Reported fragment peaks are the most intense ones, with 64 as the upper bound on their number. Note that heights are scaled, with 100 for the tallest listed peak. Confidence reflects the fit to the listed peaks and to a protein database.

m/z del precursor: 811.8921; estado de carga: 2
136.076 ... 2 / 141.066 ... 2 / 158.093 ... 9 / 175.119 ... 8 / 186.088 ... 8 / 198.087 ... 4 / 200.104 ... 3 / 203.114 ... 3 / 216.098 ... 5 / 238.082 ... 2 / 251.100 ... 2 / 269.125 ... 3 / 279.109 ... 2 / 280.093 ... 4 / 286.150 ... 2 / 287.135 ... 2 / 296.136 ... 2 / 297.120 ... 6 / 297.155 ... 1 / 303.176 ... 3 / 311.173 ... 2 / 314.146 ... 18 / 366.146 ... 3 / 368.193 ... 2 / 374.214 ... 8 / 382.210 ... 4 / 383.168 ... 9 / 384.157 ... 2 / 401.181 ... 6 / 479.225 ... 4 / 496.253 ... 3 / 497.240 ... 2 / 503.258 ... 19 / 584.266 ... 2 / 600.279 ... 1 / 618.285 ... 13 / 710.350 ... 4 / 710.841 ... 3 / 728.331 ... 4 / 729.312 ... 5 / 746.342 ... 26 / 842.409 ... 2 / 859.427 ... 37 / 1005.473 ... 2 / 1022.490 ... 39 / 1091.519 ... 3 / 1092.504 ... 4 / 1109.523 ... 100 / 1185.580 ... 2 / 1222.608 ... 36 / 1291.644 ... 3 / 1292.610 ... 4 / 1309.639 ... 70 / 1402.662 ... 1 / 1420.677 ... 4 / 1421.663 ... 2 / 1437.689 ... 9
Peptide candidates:
  NAQSLSYLQDEAQR (near certain)
Modifications: none | Formula: C67H107N21O26 | Intensity explained: 93% | Bond coverage: 12 of 13 | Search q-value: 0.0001
Identified fragments: 175.119 -> y1; 303.176 -> y2; 374.214 -> y3; 503.258 -> y4; 618.285 -> y5; 746.342 -> y6; 859.427 -> y7; 1022.490 -> y8; 1109.523 -> y9; 1222.608 -> y10; 1309.639 -> y11; 1437.689 -> y12; 186.088 -> b2; 314.146 -> b3; 401.181 -> b4; 600.279 -> y5-H2O; 728.331 -> y6-H2O; 729.312 -> y6-NH3; 842.409 -> y7-NH3; 1005.473 -> y8-NH3; 1091.519 -> y9-H2O; 1092.504 -> y9-NH3; 1292.610 -> y11-NH3; 1420.677 -> y12-NH3; 710.350 -> y12-H2O++; 710.841 -> y12-NH3++; 296.136 -> b3-H2O; 297.120 -> b3-NH3; 383.168 -> b4-H2O; 496.253 -> b5-H2O; 497.240 -> b5-NH3; 584.266 -> b6-NH3; 158.093 -> a2; 286.150 -> a3; 198.087 -> int(QS-H2O); 200.104 -> int(AQ); 216.098 -> int(QS); 269.125 -> int(AQS-H2O); 287.135 -> int(AQS); 136.076 -> Y immonium

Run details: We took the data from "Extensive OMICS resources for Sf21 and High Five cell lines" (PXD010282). Species listed for the study: Spodoptera frugiperda and Trichoplusia ni. Conditions of this sample: strain: High Five; material: cells; extract: tryptic peptides, high pH reversed-phase prefractionated; method: MaxQuant Andromeda peak list, HCD FTMS. Protein cleavage by trypsin. Fragments with a clear isotope pattern were recalculated as singly charged ions.